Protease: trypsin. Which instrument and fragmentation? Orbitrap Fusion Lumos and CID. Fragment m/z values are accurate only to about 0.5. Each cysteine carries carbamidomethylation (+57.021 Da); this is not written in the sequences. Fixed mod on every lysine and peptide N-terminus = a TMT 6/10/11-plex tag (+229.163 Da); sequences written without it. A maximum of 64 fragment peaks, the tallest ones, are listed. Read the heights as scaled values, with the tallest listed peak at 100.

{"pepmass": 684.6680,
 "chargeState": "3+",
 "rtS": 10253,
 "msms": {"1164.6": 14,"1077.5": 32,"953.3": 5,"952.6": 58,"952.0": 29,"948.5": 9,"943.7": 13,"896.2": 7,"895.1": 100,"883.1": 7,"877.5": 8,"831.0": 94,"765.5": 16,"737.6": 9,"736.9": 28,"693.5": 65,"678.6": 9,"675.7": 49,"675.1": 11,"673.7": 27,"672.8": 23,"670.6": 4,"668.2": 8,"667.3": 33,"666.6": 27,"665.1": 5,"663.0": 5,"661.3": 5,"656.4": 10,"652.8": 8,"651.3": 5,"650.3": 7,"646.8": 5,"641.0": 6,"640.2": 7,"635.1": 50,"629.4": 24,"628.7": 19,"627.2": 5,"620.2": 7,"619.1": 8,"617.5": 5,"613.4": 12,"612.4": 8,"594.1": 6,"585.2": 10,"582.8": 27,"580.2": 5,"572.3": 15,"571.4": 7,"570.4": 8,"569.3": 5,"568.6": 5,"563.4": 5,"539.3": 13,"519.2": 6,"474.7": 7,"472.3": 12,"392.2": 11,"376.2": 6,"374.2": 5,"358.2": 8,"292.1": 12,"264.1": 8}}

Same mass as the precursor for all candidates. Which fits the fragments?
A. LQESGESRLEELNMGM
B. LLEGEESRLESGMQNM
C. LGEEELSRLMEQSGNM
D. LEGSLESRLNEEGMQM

B - LLEGEESRLESGMQNM. Totals of matched b and y ions: 1 for A, 14 for B, 6 for C and 3 for D.

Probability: 99%
Fragment matches:
264.1	y2
392.2	y3
580.2	y5
667.3	y6
585.2	b3
572.3	b8²⁺
628.7	b9²⁺
693.5	b10²⁺
736.9	b11²⁺
765.5	b12²⁺
831.0	b13²⁺
895.1	b14²⁺
952.0	b15²⁺
374.2	y3-H2O
650.3	y6-NH3
668.2	y6+i